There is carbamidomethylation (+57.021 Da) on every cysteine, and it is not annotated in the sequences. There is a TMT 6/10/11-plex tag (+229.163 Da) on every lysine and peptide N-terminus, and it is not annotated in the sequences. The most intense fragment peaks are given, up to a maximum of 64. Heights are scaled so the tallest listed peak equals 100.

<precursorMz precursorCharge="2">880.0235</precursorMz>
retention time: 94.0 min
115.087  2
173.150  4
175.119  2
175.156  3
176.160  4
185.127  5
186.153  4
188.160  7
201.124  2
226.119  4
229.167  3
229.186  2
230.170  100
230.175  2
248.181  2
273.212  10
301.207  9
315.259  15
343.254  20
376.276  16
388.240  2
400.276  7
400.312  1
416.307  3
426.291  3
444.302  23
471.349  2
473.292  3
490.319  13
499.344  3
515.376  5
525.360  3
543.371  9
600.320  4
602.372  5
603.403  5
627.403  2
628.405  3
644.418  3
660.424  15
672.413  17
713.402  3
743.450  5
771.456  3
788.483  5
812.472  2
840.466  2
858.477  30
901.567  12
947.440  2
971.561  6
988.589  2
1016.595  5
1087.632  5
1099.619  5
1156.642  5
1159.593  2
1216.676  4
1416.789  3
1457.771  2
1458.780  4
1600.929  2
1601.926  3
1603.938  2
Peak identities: 376.276 y1, 490.319 y2, 603.403 y3, 660.424 y4, 788.483 y5, 901.567 y6, 1016.595 y7, 1087.632 y8, 1216.676 y9, 1416.789 y11, 343.254 b1, 444.302 b2, 543.371 b3, 672.413 b4, 743.450 b5, 858.477 b6, 971.561 b7, 1099.619 b8, 1156.642 b9, 473.292 y2-17, 771.456 y5-17, 426.291 b2-18, 525.360 b3-18, 840.466 b6-18, 315.259 a1, 416.307 a2, 515.376 a3, 644.418 a4, 201.124 int(TV), 230.170 cleaved tag
Suggested sequence: LTVEADLQGLNK
Estimated confidence: 99%
Cleavages seen: 11 of 11 | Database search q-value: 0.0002 | Source protein: Keratin, type I cytoskeletal 20 (KRT20, P35900) | Species: Homo sapiens | Observed mass: 1758.032 Da | Residues whose order the peaks leave open: none

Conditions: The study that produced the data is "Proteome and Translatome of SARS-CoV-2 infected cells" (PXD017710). Sample species: Homo sapiens. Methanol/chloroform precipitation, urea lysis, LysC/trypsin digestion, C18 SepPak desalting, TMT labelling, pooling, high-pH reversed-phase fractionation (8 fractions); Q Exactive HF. Conditions of this sample: run type: fraction series; material: cells; fraction: 5. Digest: trypsin. Run on Q Exactive HF, fragmented with HCD.